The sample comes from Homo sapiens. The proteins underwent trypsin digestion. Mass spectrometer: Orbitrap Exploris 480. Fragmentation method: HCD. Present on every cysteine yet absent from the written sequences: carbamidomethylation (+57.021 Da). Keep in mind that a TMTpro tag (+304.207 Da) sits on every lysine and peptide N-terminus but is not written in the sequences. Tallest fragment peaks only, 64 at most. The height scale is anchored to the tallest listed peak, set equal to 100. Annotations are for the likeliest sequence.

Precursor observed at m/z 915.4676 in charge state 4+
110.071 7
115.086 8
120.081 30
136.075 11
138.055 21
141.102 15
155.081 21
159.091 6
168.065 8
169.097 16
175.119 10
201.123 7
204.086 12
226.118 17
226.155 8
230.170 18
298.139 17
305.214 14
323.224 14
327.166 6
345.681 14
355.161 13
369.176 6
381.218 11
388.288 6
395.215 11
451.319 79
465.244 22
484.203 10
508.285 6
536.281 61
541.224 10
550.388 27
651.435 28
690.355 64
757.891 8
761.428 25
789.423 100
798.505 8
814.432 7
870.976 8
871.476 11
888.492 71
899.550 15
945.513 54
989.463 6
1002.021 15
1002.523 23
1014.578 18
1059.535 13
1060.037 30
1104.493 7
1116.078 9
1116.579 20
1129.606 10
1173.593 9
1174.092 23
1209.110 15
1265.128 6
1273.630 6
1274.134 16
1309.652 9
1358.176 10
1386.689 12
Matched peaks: imm. F at 120.08, int AP-28 at 141.10, int PG at 155.08, int AP at 169.10, int TV at 201.12, int APG at 226.12, int PAE at 298.14, whole tag at 305.21, int GPAE at 355.16, int PAEA at 369.18, y1 at 451.32, b1 at 465.24, int PAEAD at 484.20, a2 at 508.29, b2 at 536.28, y2 at 550.39, y3 at 651.44, b4 at 690.36, y10^2 at 757.89, a5 at 761.43, b5 at 789.42, y4 at 798.51, y11^2 at 814.43, y12^2 at 870.98, y12^2 isotope at 871.48, b6 at 888.49, y5 at 899.55, b7 at 945.51, y14^2 at 1002.02, y14^2 isotope at 1002.52, y6 at 1014.58, y15^2 at 1059.54, y15^2 isotope at 1060.04, y16^2 at 1116.08, y16^2 isotope at 1116.58, y7 at 1129.61, y17^2 at 1173.59, y17^2 isotope at 1174.09, y18^2 at 1209.11, y19-17^2 at 1265.13, y19^2 at 1273.63, y19^2 isotope at 1274.13
Shortlist: {"CAPGVVGPAEADIDFDIIRNDN[+0.9840]DTFTVK": "strong"}
Modifications: deamidation on N22
Elemental formula: C148[13C]14H254N36[15N]4O53S
Monoisotopic mass: 3657.8482 Da
Error: -1.9 ppm
Intensity explained: 81%
Protein match: Filamin-A (FLNA, P21333)
Species: Homo sapiens